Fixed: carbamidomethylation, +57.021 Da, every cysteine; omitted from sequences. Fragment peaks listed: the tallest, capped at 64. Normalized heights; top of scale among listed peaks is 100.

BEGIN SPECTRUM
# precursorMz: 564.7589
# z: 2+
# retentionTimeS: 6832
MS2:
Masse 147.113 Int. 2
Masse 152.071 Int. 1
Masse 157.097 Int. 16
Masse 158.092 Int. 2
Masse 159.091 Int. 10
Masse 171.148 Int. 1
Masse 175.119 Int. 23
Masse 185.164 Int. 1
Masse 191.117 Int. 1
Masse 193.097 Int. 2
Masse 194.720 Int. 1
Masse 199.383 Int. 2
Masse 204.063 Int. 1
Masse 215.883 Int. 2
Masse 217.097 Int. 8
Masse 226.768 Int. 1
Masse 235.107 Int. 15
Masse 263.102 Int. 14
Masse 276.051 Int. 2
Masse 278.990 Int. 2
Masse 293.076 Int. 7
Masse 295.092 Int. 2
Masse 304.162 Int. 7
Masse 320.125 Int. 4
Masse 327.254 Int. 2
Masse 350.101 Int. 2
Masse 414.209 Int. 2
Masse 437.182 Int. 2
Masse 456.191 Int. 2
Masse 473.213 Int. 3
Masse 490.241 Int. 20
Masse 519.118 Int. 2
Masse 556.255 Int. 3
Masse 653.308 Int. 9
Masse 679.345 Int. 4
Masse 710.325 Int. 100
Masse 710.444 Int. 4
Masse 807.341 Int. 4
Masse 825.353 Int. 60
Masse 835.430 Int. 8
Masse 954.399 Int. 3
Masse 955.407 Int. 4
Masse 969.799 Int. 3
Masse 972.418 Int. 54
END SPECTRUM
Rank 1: GVFDGYWER - 99%
Modified residues: none; Formula: C53H69N13O15; Calculated monoisotopic mass: 1127.5036 Da; Error: -0.3 ppm; Intensity explained: 84%
Peak assignments: y1 +R at 175.119, y3 +WE at 490.241, y4 +Y at 653.308, y5 +G at 710.325, y7 +FD at 972.418, b2 +GV at 157.097, b3 +F at 304.162, b7 at 825.353, b8 +E at 954.399, y1-NH3 at 158.092, y3-NH3 at 473.213, y7-NH3 at 955.407, b7-H2O at 807.341, precursor-NH3²⁺ at 556.255, internal-FD-CO at 235.107, internal-FD at 263.102, internal-FDG at 320.125, immonium W at 159.091

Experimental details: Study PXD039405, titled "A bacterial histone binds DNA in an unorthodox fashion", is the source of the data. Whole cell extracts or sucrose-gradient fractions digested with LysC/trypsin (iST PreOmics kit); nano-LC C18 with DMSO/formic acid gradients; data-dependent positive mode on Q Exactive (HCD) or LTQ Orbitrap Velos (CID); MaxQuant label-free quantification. Sample conditions: organism: Bdellovibrio bacteriovorus; material: cells; extract: whole cell extract; method: Q Exactive, HCD, 120 min gradient. Proteolysis: trypsin. The data were collected using HCD fragmentation.